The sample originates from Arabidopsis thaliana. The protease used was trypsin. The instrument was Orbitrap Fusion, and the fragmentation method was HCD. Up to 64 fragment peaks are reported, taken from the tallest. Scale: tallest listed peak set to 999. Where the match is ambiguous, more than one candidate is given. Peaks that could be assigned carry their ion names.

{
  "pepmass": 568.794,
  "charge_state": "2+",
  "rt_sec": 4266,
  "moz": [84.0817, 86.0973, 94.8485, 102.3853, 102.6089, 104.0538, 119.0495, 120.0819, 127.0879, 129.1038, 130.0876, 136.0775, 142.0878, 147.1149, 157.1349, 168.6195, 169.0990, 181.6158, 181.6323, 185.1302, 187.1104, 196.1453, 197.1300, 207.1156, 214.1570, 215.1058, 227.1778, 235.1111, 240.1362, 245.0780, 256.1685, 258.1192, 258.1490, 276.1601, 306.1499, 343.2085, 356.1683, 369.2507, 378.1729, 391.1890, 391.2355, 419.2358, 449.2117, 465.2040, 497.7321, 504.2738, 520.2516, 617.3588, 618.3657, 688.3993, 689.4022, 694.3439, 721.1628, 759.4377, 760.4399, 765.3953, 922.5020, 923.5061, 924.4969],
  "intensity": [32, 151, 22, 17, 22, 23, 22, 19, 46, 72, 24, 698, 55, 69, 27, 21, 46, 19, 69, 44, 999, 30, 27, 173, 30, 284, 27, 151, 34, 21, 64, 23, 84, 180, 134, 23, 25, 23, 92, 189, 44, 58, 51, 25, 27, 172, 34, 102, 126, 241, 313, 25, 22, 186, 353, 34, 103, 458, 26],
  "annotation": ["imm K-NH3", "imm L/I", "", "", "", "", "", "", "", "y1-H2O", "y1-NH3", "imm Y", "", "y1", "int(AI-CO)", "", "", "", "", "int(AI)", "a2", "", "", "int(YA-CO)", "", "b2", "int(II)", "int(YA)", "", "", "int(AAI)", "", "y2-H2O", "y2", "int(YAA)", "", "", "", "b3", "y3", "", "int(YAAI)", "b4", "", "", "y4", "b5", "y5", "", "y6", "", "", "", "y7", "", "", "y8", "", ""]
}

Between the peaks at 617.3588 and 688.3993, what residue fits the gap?
Gap of 71.0405 observed, consistent with residue mass 71.0371 for alanine (A).

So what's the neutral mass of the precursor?
Computed: 1135.573 Da. Method: (m/z − 1.00728) × 2.

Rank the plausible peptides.
DVYAAIIDEK (confidence 99%)